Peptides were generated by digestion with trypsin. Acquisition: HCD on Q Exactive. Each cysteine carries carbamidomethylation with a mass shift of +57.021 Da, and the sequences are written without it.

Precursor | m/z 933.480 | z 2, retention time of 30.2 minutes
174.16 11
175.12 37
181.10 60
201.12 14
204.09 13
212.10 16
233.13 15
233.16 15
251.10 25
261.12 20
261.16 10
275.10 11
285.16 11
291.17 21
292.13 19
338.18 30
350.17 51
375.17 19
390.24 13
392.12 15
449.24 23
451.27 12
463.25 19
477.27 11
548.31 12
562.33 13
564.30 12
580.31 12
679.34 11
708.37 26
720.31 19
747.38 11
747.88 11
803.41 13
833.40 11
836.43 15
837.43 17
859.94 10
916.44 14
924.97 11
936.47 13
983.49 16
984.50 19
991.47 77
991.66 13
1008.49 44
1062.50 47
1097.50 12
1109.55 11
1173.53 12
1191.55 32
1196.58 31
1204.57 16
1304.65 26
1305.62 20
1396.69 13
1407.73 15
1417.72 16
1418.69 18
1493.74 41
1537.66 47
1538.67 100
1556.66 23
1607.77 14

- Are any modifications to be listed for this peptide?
  The answer is no.

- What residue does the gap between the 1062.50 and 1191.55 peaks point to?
  The gap is 129.05, which matches glutamate (E), residue mass 129.04.

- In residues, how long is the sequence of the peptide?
  Number of residues: 18.

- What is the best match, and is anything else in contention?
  {"SYVVILEAGPSADTTQSK": "almost certain, 99%"}

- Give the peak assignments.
  251.10,b2
350.17,b3
449.24,b4
463.25,y4
562.33,b5
564.30,y5
916.44,y9-H2O
924.97,precursor-NH3++
991.47,y10
1062.50,y11
1173.53,y12-H2O
1191.55,y12
1304.65,y13
1417.72,y14

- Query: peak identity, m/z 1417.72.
  The signal at m/z 1417.72 corresponds to y14, namely the last 14 residues (ILEAGPSADTTQSK), charge 1+.

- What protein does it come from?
  Uncharacterized protein LOC104223818 (LOC104223818, A0A1U7WG62, Nicotiana sylvestris), residues 371 to 388; the same sequence is also encoded elsewhere (other genes: 2).

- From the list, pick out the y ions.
  y4, y5, y10, y11, y12, y13 and y14.